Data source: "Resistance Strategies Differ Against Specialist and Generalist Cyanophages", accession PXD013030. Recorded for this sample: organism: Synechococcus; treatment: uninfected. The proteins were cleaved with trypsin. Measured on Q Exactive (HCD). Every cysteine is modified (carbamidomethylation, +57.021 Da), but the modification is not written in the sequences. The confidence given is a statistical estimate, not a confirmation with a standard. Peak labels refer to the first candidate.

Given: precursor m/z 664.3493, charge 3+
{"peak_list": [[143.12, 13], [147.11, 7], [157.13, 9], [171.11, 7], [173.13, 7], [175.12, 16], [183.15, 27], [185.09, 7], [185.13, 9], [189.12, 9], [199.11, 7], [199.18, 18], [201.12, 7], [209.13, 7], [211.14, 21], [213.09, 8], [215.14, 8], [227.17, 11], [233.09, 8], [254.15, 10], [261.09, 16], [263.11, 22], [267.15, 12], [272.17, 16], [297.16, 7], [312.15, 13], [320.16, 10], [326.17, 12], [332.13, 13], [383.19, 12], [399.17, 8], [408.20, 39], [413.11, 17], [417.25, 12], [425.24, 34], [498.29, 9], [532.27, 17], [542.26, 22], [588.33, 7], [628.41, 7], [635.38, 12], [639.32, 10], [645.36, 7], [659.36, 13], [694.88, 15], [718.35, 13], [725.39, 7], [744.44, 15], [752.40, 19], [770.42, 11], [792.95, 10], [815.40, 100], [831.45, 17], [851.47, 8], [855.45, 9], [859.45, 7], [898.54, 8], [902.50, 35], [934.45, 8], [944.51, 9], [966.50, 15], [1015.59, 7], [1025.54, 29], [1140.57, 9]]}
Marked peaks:
- y1+, 147.11
- y4+, 417.25
- y4++, 209.13
- y5+, 532.27
- y6+, 718.35
- y7+, 815.40
- y7++, 408.20
- y9+, 1025.54
- y10+, 1140.57
- y13++, 725.39
- b2+, 261.09
- b3+, 332.13
- b5+, 542.26
- b6+, 639.32
- b7+, 752.40
- b8+, 851.47
- b9+, 966.50
- y2-NH3+, 201.12
- a2+, 233.09
- int. VDP, 312.15
- int. DPL, 326.17
- int. PWD, 399.17
- int. PLVD, 425.24
- int. PLPLVD, 635.38
Sequences that fit:
#1 MEAPLPLVDPLPWDAQAK [99%]
Explained intensity: 48%
Bonds covered: 12 of 17
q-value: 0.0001